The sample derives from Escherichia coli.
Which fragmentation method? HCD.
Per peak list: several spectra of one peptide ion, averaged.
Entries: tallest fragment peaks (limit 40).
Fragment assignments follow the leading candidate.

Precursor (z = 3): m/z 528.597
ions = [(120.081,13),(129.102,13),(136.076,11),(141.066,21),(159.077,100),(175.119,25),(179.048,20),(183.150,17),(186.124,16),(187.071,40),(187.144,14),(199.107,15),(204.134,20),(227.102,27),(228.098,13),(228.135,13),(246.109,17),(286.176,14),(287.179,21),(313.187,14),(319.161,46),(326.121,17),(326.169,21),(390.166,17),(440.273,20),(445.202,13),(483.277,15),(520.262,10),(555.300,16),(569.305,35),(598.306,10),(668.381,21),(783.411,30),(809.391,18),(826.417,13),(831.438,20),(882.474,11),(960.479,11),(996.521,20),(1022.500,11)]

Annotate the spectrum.
a(2) at 159.077, b(2) at 187.071, y(6) at 783.411, y(1) at 175.119, y(5) at 668.381, y(3) at 440.273, y(8) at 996.521, y(4) at 555.300, y(7) at 882.474

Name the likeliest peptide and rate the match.
#1 DAS(+43.01)GTINVDIDHKR	99%

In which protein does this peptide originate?
Protein YgiW (ygiW, P0ADU5), residues 80 to 93.

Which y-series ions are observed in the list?
y1, y3, y4, y5, y6, y7 and y8.

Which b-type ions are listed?
b2.